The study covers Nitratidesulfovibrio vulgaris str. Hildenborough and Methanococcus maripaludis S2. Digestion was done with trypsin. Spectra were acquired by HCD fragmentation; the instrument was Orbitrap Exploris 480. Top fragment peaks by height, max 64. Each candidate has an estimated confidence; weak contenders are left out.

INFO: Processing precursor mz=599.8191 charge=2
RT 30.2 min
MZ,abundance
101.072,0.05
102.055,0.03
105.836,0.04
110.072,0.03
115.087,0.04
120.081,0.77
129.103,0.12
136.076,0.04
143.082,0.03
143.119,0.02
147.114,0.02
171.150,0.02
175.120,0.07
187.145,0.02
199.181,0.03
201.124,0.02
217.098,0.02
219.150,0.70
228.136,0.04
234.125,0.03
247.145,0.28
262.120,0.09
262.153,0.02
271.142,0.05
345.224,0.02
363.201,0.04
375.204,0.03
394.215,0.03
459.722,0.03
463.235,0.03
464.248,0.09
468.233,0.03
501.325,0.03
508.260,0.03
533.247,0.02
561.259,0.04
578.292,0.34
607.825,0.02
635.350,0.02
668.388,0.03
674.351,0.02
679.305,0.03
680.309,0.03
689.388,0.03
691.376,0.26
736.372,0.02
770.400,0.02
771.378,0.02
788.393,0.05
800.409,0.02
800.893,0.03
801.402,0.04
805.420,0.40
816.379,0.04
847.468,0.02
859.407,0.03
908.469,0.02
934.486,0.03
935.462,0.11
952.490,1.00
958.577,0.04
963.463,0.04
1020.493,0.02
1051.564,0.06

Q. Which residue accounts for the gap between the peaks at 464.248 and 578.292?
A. The interval measures 114.044 and matches asparagine (N), residue mass 114.043.

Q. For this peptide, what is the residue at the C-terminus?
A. R = arginine.

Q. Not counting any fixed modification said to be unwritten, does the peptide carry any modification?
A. No reportable modification.

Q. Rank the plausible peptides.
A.
  FVFNLNTTSR	99%

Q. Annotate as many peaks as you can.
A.
120.081 → imm(F)
175.120 → y1
219.150 → a2
228.136 → NL internal
234.125 → FN-CO internal
247.145 → b2
262.120 → FN internal
262.153 → y2
363.201 → y3
375.204 → FNL internal
394.215 → b3
464.248 → y4
468.233 → y8-NH3++
508.260 → b4
578.292 → y5
674.351 → y6-NH3
691.376 → y6
788.393 → y7-NH3
805.420 → y7
934.486 → y8-H2O
935.462 → y8-NH3
952.490 → y8
1051.564 → y9

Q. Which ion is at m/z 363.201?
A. m/z: 363.201 | Ion: y3 | Description: the last 3 residues (TSR), charge 1+